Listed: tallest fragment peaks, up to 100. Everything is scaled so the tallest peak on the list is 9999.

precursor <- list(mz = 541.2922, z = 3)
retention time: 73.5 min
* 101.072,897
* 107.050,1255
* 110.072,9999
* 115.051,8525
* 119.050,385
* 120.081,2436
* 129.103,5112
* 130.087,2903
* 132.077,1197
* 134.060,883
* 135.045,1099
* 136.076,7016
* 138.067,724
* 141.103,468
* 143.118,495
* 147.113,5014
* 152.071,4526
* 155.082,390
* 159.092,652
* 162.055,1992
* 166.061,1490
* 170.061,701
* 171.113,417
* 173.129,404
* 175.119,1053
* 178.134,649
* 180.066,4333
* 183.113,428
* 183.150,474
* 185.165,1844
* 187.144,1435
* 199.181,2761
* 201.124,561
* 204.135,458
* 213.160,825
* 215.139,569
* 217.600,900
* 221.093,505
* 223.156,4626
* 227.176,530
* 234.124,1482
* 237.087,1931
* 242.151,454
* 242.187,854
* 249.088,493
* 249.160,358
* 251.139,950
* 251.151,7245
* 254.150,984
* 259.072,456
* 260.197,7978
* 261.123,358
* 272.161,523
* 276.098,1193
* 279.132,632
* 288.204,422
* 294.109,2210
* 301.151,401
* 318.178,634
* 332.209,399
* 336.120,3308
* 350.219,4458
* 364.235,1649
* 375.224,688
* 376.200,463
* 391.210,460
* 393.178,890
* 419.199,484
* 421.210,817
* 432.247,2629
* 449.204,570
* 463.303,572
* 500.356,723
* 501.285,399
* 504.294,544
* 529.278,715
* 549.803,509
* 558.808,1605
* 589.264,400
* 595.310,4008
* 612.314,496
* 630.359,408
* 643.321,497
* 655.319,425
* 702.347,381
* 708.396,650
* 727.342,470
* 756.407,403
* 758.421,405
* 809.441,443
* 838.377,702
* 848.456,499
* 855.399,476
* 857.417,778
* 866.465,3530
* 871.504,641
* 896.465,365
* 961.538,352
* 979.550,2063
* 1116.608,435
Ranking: none found

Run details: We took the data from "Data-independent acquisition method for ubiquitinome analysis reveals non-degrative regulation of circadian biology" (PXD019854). The sample was prepared from Homo sapiens. Sample details: strain: U2OS; material: cells; treatment: MG132 (proteasome inhibitor); dose: 10 µM; time: 4 h; medium: DMEM with 10% fetal bovine serum; extract: diGly (K-ε-GG) antibody enrichment; fraction: pool P2. Peptides were produced with trypsin as the protease. Acquired on Q Exactive with HCD.